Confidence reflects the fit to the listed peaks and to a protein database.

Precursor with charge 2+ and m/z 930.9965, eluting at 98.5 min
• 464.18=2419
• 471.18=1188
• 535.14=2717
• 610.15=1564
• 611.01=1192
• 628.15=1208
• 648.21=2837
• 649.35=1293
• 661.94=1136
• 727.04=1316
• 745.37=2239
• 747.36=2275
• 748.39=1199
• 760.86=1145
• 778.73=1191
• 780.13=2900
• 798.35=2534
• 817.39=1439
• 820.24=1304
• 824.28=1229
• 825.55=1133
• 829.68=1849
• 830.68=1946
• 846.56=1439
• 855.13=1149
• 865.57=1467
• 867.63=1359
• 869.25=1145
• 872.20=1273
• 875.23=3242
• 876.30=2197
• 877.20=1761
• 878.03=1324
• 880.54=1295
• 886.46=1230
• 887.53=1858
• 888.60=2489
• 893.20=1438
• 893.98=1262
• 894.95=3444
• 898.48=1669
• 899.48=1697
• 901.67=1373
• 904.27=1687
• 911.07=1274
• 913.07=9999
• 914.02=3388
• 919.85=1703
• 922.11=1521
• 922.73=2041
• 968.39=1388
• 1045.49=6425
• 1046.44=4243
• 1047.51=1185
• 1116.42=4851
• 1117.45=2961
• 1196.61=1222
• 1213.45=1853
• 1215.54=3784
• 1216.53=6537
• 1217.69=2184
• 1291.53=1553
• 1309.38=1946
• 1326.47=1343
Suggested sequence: TTTGDGIVAGLQVLAAM[Oxidation]AR [0.99]
Modifications: oxidation on M17
Chemical formula: C78H137N23O27S
Calculated mass: 1859.9775 Da
Error: +0.5 ppm
Intensity explained: 39%
Backbone bonds with an ion: 9 of 18
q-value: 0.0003
From protein: Phosphoglucosamine mutase (glmM, Q8X9L2)
Organism: Escherichia coli
Observed mass: 1859.978 Da
Order taken from the database: T2-I7, G10-L11, A16-R19
Peak assignments:
| m/z | ion |
|---|---|
| 1045.49 | y10+ |
| 1116.42 | y11+ |
| 1046.44 | y10+ isotope |
| 1215.54 | y12+ |
| 875.23 | y8+ |
| 1117.45 | y11+ isotope |
| 648.21 | y6+ |
| 535.14 | y5+ |
| 798.35 | b9-H2O+ |
| 464.18 | y4+ |
| 747.36 | y7+ |
| 745.37 | b8+ |
| 876.30 | y8+ isotope |
| 1213.45 | b13+ |
| 922.11 | parent-H2O++ |
| 968.39 | b11-H2O+ |
| 1326.47 | b14+ |
| 880.54 | y18++ |
| 649.35 | y6+ isotope |
| 628.15 | b7-H2O+ |
| 748.39 | y7+ isotope |

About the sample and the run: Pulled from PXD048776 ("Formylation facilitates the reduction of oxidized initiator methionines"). The material is from Escherichia coli. Recorded for this sample: method: C18 nanoLC, Orbitrap Fusion Lumos, positive mode, DDA CID. The digestion used trypsin. Fragmentation method: CID. Expect fragment mass errors of up to 0.5 m/z.